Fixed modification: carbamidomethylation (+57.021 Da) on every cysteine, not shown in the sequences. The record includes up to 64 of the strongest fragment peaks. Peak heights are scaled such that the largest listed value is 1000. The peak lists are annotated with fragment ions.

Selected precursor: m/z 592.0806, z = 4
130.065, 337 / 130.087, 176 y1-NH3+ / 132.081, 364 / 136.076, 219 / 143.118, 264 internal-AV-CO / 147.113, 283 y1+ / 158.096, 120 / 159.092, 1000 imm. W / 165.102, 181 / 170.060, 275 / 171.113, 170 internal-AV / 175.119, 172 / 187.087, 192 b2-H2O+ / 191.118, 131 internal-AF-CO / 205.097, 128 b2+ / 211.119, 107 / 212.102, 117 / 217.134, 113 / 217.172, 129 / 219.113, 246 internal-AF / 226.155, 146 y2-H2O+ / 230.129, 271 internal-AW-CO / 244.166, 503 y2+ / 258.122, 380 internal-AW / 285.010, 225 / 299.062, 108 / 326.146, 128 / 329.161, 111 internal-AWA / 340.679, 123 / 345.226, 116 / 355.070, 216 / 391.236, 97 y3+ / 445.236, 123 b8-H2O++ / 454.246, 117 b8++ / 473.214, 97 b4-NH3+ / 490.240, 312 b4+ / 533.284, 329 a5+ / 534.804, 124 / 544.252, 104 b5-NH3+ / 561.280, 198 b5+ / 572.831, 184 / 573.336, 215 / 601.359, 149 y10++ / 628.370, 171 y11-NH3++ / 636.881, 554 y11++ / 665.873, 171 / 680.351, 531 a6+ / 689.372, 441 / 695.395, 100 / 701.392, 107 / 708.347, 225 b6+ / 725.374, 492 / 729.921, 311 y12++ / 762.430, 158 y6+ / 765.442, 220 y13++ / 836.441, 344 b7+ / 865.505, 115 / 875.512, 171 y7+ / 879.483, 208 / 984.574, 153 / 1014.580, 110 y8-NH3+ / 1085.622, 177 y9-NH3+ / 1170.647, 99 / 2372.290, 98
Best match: FGERAFKAWAVARLSQRFPK
Confidence: 0.99
Chemical formula: C111H169N33O25; Calculated monoisotopic mass: 2364.2967 Da; Bonds covered: 13 of 19; From protein: Albumin (ALB, P02768); Measured neutral mass: 2364.293 Da; Stretches of unproven order: F1-G2, E3-R4, V11-R13, S15-R17

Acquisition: The sample material stems from Homo sapiens. Experimental condition: material: aqueous humor; method: label-free shotgun LC-MS/MS, Q Exactive. The digest was prepared with trypsin. Precursors were fragmented using HCD.